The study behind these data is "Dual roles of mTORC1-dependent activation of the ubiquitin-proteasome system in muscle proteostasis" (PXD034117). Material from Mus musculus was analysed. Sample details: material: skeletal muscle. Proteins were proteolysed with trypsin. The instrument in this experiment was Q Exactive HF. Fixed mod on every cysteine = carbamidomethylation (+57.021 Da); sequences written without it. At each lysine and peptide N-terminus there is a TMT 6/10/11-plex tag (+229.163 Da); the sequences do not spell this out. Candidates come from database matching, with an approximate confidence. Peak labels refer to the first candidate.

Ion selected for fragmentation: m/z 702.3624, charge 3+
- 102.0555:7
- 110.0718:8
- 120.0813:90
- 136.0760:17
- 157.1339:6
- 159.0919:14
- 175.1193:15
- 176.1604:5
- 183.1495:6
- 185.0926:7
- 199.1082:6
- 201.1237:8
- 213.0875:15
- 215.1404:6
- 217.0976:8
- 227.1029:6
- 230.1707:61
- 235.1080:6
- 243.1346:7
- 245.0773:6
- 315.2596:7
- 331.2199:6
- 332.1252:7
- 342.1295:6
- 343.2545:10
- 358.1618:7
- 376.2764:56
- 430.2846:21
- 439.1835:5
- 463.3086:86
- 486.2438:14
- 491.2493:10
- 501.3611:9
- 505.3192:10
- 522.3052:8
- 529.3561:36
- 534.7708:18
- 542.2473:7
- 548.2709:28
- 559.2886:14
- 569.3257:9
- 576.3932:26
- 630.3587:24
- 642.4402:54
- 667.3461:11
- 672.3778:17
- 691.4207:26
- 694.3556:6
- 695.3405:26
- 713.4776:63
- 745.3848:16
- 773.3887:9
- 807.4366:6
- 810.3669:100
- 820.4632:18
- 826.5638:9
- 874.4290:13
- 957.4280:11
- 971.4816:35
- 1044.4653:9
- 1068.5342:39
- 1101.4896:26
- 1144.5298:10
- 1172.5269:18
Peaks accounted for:
376.2764 y1
463.3086 y2
576.3932 y3
691.4207 y4
820.4632 y5
331.2199 b1
491.2493 b2
548.2709 b3
695.3405 b4
810.3669 b5
957.4280 b6
1044.4653 b7
1101.4896 b8
1172.5269 b9
522.3052 y8-H2O++
667.3461 a4
1144.5298 a9
201.1237 IS internal
215.1404 LE-CO internal
217.0976 FS-H2O internal
235.1080 FS internal
243.1346 LE internal
245.0773 ED internal
358.1618 LED internal
102.0555 imm E
120.0813 imm F
230.1707 cleaved tag
Best hit: TCGFDFSGALEDISK
Estimated confidence: very high, 99%
PTMs: only the fixed ones
Molecular formula: C87[13C]8H147N19[15N]2O30S
Theoretical neutral mass: 2104.0553 Da
Precursor neutral mass: 2104.065 Da
Order taken from the database: none
Probably mixed in: LSVLALPDPPEDAEVVGR (3+), giving y1 175.1193, b2 430.2846, b3 529.3561, y6 630.3587, b4 642.4402, b5 713.4776, y7 745.3848, b6 826.5638, y8 874.4290, y9 971.4816, y10 1068.5342